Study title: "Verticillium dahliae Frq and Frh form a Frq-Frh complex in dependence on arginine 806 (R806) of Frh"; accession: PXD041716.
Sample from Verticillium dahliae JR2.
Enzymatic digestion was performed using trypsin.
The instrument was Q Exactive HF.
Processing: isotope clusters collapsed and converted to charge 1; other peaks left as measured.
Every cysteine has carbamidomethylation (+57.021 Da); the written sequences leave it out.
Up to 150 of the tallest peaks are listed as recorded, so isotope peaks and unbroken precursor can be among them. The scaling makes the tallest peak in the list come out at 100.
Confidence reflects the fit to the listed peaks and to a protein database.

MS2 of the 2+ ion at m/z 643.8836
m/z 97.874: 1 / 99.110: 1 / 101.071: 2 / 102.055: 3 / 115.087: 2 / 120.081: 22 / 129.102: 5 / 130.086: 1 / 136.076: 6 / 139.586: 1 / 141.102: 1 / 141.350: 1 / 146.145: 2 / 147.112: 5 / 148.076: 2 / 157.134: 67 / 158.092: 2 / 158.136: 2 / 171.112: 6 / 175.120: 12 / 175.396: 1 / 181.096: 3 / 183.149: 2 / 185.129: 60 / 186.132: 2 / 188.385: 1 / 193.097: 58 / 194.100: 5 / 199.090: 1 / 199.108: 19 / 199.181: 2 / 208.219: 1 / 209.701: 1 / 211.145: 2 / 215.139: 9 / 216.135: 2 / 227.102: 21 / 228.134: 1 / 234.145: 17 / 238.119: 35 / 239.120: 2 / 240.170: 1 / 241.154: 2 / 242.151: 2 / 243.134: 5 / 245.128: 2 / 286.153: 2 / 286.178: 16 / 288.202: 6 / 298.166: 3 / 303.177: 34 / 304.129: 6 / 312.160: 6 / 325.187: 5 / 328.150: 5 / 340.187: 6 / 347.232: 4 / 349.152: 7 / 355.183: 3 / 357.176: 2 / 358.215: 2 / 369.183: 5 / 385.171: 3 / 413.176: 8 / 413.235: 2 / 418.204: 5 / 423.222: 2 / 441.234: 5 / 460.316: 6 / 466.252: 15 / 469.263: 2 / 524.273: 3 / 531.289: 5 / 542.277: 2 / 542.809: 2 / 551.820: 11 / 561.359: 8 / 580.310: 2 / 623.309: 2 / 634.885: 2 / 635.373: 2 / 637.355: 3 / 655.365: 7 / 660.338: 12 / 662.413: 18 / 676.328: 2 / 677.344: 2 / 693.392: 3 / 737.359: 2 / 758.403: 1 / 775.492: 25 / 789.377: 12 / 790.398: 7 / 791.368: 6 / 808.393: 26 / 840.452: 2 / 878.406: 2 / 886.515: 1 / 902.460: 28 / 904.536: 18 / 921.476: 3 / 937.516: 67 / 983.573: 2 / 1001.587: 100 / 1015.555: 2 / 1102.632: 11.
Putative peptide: AITPELTTLLSK
Probability correct: 99%
Could also be: none close
Modified residues: none
Chemical formula: C58H103N13O19
Share of listed intensity explained: 43%
Bond coverage: 10 of 11
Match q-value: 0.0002
From protein: Phosphomannomutase (BJF96_g2019, A0AA44WPT9)
Observed mass: 1285.753 Da
Termini: one end was not made by the enzyme
Ions assigned: 147.112 y1 +K | 234.145 y2 +S | 347.232 y3 +L | 460.316 y4 +L | 561.359 y5 +T | 662.413 y6 +T | 775.492 y7 +L | 904.536 y8 +E | 1001.587 y9 +P | 1102.632 y10 +T | 551.820 y10²⁺ | 185.129 b2 +AI | 286.178 b3 +T | 129.102 y1-H2O | 130.086 y1-NH3 | 216.135 y2-H2O | 886.515 y8-H2O | 983.573 y9-H2O | 542.809 y10-H2O²⁺ | 157.134 a2 | 634.885 precursor-H2O²⁺ | 635.373 precursor-NH3²⁺ | 328.150 TPE internal | 340.187 PEL internal | 441.234 ITPE internal | 655.365 PELTTL internal | 102.055 imm. E | 158.136 a2 13C | 186.132 b2 13C